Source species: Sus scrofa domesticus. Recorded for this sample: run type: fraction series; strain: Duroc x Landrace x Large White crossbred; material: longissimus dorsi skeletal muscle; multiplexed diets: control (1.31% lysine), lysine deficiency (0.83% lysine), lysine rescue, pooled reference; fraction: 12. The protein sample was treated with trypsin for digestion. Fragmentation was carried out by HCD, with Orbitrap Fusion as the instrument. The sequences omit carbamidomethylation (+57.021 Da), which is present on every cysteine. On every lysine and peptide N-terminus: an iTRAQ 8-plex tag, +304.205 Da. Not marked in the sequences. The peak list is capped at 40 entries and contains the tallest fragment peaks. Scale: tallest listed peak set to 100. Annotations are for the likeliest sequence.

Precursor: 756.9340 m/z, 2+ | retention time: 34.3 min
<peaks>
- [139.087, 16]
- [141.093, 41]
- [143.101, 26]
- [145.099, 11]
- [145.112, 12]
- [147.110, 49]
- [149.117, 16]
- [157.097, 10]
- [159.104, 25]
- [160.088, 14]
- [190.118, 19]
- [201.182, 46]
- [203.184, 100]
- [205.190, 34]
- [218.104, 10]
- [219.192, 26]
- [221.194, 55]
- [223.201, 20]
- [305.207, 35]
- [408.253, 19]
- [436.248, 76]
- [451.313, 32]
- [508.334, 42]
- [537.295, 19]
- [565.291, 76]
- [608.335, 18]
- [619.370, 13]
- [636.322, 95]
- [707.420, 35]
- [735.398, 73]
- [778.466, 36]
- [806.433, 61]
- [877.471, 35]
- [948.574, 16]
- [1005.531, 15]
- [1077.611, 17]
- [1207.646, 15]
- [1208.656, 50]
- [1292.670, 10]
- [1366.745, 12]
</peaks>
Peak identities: a_1+ (408.25), b_1+ (436.25), y_1+ (451.31), y_2+ (508.33), a_2+ (537.30), b_2+ (565.29), a_3+ (608.34), y_3-NH3+ (619.37), b_3+ (636.32), y_4+ (707.42), b_4+ (735.40), y_5+ (778.47), b_5+ (806.43), b_6+ (877.47), y_7+ (948.57), b_7+ (1005.53), y_8+ (1077.61)
What it could be:
#1 MEAVAAQGK | 99%
Backbone bonds with an ion: 8 of 8
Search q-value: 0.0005
Measured neutral mass: 1511.853 Da